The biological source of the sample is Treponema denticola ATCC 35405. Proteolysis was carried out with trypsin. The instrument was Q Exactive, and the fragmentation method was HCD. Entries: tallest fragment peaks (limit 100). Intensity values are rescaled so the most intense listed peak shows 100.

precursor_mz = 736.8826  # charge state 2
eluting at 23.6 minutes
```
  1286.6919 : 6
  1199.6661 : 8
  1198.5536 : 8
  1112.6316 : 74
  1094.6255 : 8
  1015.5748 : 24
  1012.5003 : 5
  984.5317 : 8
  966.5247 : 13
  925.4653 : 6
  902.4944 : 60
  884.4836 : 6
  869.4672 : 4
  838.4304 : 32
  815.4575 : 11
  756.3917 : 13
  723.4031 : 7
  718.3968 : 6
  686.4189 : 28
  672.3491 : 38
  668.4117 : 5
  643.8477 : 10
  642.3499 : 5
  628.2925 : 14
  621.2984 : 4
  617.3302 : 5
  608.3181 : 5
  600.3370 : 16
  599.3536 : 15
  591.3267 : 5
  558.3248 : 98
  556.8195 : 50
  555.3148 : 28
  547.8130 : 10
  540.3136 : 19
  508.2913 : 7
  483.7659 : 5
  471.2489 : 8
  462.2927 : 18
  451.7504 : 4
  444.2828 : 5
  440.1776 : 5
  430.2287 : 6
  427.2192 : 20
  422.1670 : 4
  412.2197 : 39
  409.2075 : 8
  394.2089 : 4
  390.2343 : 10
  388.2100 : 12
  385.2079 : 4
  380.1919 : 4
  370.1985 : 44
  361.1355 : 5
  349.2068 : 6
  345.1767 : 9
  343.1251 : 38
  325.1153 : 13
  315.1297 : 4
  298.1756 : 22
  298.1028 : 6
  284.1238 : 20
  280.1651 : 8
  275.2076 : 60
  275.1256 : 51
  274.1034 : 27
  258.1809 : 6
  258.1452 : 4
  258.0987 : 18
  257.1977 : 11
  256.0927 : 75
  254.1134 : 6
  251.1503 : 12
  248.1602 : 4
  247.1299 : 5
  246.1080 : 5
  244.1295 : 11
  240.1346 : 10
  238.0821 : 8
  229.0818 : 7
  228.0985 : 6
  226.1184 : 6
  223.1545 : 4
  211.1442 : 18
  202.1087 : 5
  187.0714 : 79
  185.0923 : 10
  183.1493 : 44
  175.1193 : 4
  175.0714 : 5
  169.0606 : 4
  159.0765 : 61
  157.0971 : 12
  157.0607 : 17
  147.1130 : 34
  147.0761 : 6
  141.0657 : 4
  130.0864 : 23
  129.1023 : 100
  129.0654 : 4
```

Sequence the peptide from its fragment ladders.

Precursor record: m/z 736.8826 | charge 2+ | neutral mass 1471.751 Da.

y ladder from the C-terminus, baseline water + proton = 19.018:
y1 147.1130: +128.0952 = K
y2 275.2076: +128.0946 = K
y3 390.2343: +115.0267 = D
y5 558.3248: +168.0905 = possibly A + P
y6 686.4189: +128.0941 = K
y7 815.4575: +129.0386 = E
y8 902.4944: +87.0369 = S
y9 1015.5748: +113.0804 = L/I
y10 1112.6316: +97.0568 = P
y11 1199.6661: +87.0345 = S
y12 1286.6919: +87.0258 = S
Delta mass, final y ion to intact peptide (MH+): 186.07 = possibly W, or A + D, or E + G

b series, N-terminal residue first, counted from a proton (1.007):
b ion 187.0714: +186.0641 = possibly W, or A + D, or E + G
b ion 274.1034: +87.0320 = S
b ion 361.1355: +87.0321 = S
b ion 1012.5003: +651.3648 = a gap (residues unknown)
b ion 1198.5536: +186.0533 = possibly A + D, or E + G
Gap between the last b ion and the whole peptide (MH+, less water): 256.19 = a gap consistent with K + K

Across the two ladders, b 1012.5003 to the complement of y 558.3248: 97.06 = P
Across the two ladders, b 1012.5003 to the complement of y 390.2343: 71.03 = A

Together the steps give <186.0641>SSPLSEKPADKK, with each open stretch written as its mass. L = Leu or Ile.

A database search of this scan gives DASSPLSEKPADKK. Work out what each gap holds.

186.0641 = DA (calculated 186.064)
Total: 1471.752 Da calculated, 1471.751 Da from the precursor.

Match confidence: 99%
Identified fragments:
147.1130: y1
275.2076: y2
390.2343: y3
558.3248: y5
686.4189: y6
815.4575: y7
902.4944: y8
451.7504: y8++
1015.5748: y9
508.2913: y9++
1112.6316: y10
556.8195: y10++
1199.6661: y11
600.3370: y11++
1286.6919: y12
643.8477: y12++
187.0714: b2
274.1034: b3
361.1355: b4
1012.5003: b10
1198.5536: b12
129.1023: y1-H2O
130.0864: y1-NH3
257.1977: y2-H2O
258.1809: y2-NH3
540.3136: y5-H2O
668.4117: y6-H2O
884.4836: y8-H2O
1094.6255: y10-H2O
547.8130: y10-H2O++
591.3267: y11-H2O++
169.0606: b2-H2O
256.0927: b3-H2O
343.1251: b4-H2O
440.1776: b5-H2O
159.0765: a2
246.1080: a3
147.0761: internal-SS-CO
157.0607: internal-SS-H2O
157.0971: internal-SP-CO
175.0714: internal-SS
183.1493: internal-PL-CO
185.0923: internal-SP
211.1442: internal-PL
240.1346: internal-EK-H2O
244.1295: internal-DK
258.1452: internal-EK
280.1651: internal-SPL-H2O
284.1238: internal-PAD
298.1756: internal-SPL
345.1767: internal-SEK
385.2079: internal-SSPL
412.2197: internal-KPAD
427.2192: internal-PLSE
555.3148: internal-PLSEK